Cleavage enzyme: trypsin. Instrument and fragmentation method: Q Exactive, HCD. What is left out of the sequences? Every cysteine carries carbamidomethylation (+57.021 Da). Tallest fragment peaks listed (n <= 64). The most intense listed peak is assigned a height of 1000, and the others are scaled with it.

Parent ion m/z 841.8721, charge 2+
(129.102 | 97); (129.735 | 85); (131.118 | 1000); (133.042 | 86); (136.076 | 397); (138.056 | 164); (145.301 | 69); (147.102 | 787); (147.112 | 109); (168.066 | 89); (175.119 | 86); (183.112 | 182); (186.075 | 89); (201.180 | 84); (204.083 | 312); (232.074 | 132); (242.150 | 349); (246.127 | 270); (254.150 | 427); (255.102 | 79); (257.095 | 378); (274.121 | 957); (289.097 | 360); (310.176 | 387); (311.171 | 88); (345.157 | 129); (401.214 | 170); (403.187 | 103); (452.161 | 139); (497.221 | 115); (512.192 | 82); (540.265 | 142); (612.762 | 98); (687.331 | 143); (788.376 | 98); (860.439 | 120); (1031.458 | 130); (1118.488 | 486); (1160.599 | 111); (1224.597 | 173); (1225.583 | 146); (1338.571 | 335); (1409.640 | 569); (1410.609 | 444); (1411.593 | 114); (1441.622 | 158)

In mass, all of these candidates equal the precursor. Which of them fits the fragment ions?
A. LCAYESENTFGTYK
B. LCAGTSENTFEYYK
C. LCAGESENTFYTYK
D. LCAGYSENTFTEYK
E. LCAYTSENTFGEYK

D, peptide LCAGYSENTFTEYK. Number of matched b and y ions: 6 for A, 6 for B, 6 for C, 11 for D and 6 for E.

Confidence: confident
Explained peaks: 129.10 is y1-H2O | 133.04 is imm(C(cam)) | 136.08 is imm(Y) | 147.11 is y1 | 246.13 is a2 | 274.12 is b2 | 310.18 is y2 | 345.16 is b3 | 540.27 is y4 | 687.33 is y5 | 788.38 is y6 | 1031.46 is y8 | 1118.49 is y9 | 1338.57 is y11 | 1409.64 is y12